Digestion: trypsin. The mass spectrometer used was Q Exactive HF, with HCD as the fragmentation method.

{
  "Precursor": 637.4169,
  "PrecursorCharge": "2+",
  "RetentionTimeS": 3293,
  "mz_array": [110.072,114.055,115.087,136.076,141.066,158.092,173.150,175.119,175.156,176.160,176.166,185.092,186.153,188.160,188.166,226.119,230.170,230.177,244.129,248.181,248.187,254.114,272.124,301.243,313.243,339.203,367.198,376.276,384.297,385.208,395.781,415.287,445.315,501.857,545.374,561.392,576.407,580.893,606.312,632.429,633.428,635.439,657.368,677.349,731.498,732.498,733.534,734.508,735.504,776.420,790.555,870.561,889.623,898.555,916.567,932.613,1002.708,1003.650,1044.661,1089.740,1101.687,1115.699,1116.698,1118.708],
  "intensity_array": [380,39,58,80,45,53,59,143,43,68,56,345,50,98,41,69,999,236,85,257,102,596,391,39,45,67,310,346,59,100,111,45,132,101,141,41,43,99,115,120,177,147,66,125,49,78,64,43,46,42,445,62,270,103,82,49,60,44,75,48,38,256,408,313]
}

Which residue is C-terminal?
The residue is lysine (K).

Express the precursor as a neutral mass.
It is 1272.819 Da, since (m/z − 1.00728) × 2 gives that value.

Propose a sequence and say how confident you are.
(ac)-AASLVGK(tmt)K(tmt) [0.99]

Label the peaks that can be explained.
114.055 b1
185.092 b2
230.170 cleaved tag
244.129 a3
254.114 b3-H2O
272.124 b3
367.198 b4-H2O
376.276 y1
385.208 b4
445.315 y4++
501.857 y5++
545.374 y6++
580.893 y7++
733.534 y2
790.555 y3
870.561 a7
889.623 y4
898.555 b7
1002.708 y5
1089.740 y6

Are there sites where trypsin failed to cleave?
The number of missed sites is 1: after K7.